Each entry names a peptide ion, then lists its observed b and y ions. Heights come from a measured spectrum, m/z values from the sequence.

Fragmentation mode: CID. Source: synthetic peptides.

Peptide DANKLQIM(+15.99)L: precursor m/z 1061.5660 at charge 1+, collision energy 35
    301.114 1 [b_3]
    392.221 3 [y_3]
    429.209 9 [b_4]
    520.280 4 [y_4]
    542.293 28 [b_5]
    633.364 8 [y_5]
    670.352 37 [b_6]
    761.459 9 [y_6]
    783.436 100 [b_7]
    875.502 11 [y_7]
    930.471 32 [b_8]
    946.539 17 [y_8]

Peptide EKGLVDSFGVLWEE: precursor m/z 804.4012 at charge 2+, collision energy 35
    258.145 5 [b_2]
    277.103 14 [y_2]
    315.166 3 [b_3]
    365.193 1 [b_7(2+)]
    428.250 15 [b_4]
    463.182 50 [y_3]
    467.237 2 [b_9(2+)]
    527.319 17 [b_5]
    573.314 9 [b_11(2+)]
    576.266 42 [y_4]
    642.346 38 [b_6]
    666.353 21 [b_12(2+)]
    675.335 15 [y_5]
    729.378 29 [b_7]
    730.875 80 [b_13(2+)]
    732.356 100 [y_6]
    876.446 88 [b_8]
    879.425 16 [y_7]
    933.468 14 [b_9]
    966.457 37 [y_8]
    1032.536 75 [b_10]
    1081.484 68 [y_9]
    1145.620 97 [b_11]
    1180.552 33 [y_10]
    1293.636 5 [y_11]
    1331.699 79 [b_12]
    1350.658 14 [y_12]
    1460.742 4 [b_13]
    1478.753 1 [y_13]

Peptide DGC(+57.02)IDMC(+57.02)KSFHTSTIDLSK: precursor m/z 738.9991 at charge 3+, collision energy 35
    234.145 4 [y_2]
    288.174 1 [y_5(2+)]
    333.086 27 [b_3]
    347.229 25 [y_3]
    446.170 6 [b_4]
    462.256 4 [y_4]
    501.267 9 [y_9(2+)]
    534.201 1 [b_9(2+)]
    561.197 8 [b_5]
    574.801 1 [y_10(2+)]
    575.340 5 [y_5]
    618.317 9 [y_11(2+)]
    676.265 38 [b_11(2+)]
    676.388 38 [y_6]
    682.364 11 [y_12(2+)]
    692.238 3 [b_6]
    762.380 17 [y_13(2+)]
    763.420 23 [y_7]
    770.305 2 [b_13(2+)]
    827.900 41 [y_14(2+)]
    852.268 4 [b_7]
    864.467 39 [y_8]
    877.371 17 [b_15(2+)]
    885.413 100 [y_15(2+)]
    934.884 58 [b_16(2+)]
    941.956 63 [y_16(2+)]
    980.363 3 [b_8]
    991.426 8 [b_17(2+)]
    1001.526 14 [y_9]
    1021.971 5 [y_17(2+)]
    1034.942 11 [b_18(2+)]
    1050.482 1 [y_18(2+)]
    1067.396 4 [b_9]
    1148.595 3 [y_10]
    1214.464 11 [b_10]
    1235.627 4 [y_11]
    1351.523 2 [b_11]
    1363.722 1 [y_12]
    1452.570 1 [b_12]

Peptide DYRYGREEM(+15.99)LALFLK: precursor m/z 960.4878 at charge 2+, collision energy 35
    407.265 1 [y_3]
    426.257 1 [y_7(2+)]
    435.199 1 [b_3]
    520.349 1 [y_4]
    535.239 1 [b_8(2+)]
    555.299 1 [y_9(2+)]
    591.386 1 [y_5]
    598.262 1 [b_4]
    633.350 1 [y_10(2+)]
    655.283 1 [b_5]
    661.860 1 [y_11(2+)]
    665.298 1 [b_10(2+)]
    700.817 2 [b_11(2+)]
    704.471 1 [y_6]
    743.392 2 [y_12(2+)]
    757.359 4 [b_12(2+)]
    811.385 5 [b_6]
    821.443 3 [y_13(2+)]
    830.893 8 [b_13(2+)]
    851.506 3 [y_7]
    887.435 16 [b_14(2+)]
    902.974 100 [y_14(2+)]
    940.427 5 [b_7]
    980.549 1 [y_8]
    1069.470 3 [b_8]
    1109.591 1 [y_9]
    1216.505 1 [b_9]
    1265.692 1 [y_10]
    1322.714 1 [y_11]
    1329.589 1 [b_10]
    1400.626 1 [b_11]
    1485.777 1 [y_12]
    1513.710 1 [b_12]
    1660.779 1 [b_13]
    1773.863 1 [b_14]